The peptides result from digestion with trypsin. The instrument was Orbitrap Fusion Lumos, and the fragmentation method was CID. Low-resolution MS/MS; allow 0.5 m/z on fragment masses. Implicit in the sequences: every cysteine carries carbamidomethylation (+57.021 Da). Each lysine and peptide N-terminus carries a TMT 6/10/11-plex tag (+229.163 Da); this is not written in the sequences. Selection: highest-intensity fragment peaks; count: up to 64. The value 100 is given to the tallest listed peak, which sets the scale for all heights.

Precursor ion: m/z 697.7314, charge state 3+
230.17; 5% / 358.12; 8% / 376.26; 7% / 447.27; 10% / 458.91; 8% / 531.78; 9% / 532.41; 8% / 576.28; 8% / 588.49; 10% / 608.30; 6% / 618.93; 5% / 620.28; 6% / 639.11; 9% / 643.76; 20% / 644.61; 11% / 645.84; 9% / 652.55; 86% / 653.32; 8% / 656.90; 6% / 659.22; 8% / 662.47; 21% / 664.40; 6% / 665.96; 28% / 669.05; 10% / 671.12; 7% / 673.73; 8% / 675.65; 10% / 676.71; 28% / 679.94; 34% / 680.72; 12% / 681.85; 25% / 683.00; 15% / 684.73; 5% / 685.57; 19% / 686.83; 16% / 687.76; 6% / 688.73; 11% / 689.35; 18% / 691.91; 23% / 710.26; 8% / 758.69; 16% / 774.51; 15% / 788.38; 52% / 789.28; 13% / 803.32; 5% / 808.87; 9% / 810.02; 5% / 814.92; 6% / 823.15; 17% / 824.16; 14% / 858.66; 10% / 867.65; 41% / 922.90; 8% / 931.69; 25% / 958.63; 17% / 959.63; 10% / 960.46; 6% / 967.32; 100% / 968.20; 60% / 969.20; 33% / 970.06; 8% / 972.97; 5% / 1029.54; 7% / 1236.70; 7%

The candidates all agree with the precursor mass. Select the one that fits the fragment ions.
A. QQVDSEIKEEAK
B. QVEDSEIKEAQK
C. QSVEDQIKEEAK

C, i.e. QSVEDQIKEEAK. Ion matches (b and y): 13 for A, 8 for B and 17 for C.

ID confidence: 0.99
Ions assigned:
358.12  b1
376.26  y1
447.27  y2
458.91  b6^2
531.78  y5^2
576.28  y3
588.49  y6^2
652.55  y7^2
691.91  parent-18^3
710.26  y8^2
758.69  b9^2
774.51  y9^2
788.38  b5
789.28  b5 13C
823.15  b10^2
858.66  b11^2 or y11-18^2
867.65  y11^2
1029.54  b7